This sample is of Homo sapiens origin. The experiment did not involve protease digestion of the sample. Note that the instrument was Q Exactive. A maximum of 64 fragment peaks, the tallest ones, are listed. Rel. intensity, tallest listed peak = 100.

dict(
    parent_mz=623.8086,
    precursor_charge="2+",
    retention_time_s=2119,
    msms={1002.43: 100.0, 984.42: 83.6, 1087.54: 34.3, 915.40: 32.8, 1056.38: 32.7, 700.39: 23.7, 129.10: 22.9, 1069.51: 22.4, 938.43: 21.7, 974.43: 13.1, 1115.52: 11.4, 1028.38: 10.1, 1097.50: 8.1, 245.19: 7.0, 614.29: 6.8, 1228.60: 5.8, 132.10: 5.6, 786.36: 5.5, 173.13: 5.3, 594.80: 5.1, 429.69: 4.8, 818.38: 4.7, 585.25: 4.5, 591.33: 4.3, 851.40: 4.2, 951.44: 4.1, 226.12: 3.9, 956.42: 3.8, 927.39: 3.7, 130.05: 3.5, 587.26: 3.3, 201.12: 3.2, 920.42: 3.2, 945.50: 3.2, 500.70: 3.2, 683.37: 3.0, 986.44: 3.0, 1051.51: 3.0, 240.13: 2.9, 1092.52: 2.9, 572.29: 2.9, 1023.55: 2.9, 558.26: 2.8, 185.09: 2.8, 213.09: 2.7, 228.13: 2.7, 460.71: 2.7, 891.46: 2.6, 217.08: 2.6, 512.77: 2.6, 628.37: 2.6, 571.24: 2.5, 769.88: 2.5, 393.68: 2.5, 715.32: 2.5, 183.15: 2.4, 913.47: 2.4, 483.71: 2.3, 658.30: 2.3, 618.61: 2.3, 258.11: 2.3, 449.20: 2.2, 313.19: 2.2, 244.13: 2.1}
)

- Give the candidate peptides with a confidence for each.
  GPM[Oxidation]ERAGAESIL, 99%

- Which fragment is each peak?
  132.10 -> y1, 245.19 -> y2, 945.50 -> y9, 1092.52 -> y10, 587.26 -> b5, 658.30 -> b6, 715.32 -> b7, 786.36 -> b8, 393.68 -> b8 2+, 915.40 -> b9, 1002.43 -> b10, 1115.52 -> b11, 558.26 -> b11 2+, 851.40 -> b9-CH4SO, 449.20 -> b9-H2O 2+, 938.43 -> b10-CH4SO, 984.42 -> b10-H2O, 1051.51 -> b11-CH4SO, 1097.50 -> b11-H2O, 974.43 -> a10, 173.13 -> internal SI-CO, 201.12 -> internal SI, 217.08 -> internal ES, 258.11 -> internal GAE

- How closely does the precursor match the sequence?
  The mass error is +0.2 ppm, as the calculated m/z is 623.8084.

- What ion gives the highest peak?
  The peak at m/z 1002.43 is b10: the first 10 residues (GPMERAGAES), charge 1+.

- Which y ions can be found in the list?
  y1, y2, y9 and y10.